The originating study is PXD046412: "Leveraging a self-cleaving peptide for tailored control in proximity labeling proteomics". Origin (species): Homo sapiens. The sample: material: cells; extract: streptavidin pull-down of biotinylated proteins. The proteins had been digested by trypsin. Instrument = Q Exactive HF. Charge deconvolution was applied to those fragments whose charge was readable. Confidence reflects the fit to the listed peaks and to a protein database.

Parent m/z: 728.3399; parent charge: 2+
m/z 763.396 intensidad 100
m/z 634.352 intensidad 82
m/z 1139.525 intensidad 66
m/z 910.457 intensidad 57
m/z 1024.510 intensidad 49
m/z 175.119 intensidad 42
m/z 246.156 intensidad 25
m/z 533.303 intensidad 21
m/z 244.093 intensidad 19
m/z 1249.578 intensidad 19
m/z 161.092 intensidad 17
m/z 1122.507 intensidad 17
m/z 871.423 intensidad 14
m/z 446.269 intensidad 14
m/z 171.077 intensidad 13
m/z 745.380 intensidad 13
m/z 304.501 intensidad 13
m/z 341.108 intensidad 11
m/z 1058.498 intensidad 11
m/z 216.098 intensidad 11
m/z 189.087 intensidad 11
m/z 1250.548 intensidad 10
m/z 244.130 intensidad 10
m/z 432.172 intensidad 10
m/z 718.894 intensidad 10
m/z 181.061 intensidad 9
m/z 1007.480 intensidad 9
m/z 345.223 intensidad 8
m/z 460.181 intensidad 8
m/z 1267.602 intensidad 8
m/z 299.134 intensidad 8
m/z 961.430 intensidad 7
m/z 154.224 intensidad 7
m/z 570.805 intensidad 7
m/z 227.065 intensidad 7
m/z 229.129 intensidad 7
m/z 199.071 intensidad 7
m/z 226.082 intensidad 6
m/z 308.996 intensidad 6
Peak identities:
m/z 763.40: y7
m/z 634.35: y6
m/z 1139.53: y10
m/z 910.46: y8
m/z 1024.51: y9
m/z 175.12: y1
m/z 246.16: y2
m/z 533.30: y5
m/z 244.09: internal-QD
m/z 1249.58: y11-H2O
m/z 161.09: a2
m/z 1122.51: y10-NH3
m/z 446.27: y4
m/z 171.08: b2-H2O
m/z 745.38: y7-H2O
m/z 216.10: internal-SQ
m/z 189.09: b2
m/z 1250.55: y11-NH3
m/z 432.17: b4
m/z 1007.48: y9-NH3
m/z 345.22: y3
m/z 1267.60: y11
m/z 299.13: b3-H2O
m/z 229.13: y2-NH3
Sequence: TSQDNFETSTVAR (prob. 0.99)
Chemical formula: C59H94N18O25
Calculated mass: 1454.6638 Da
Mass error: +1.0 ppm
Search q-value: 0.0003
Organism: Homo sapiens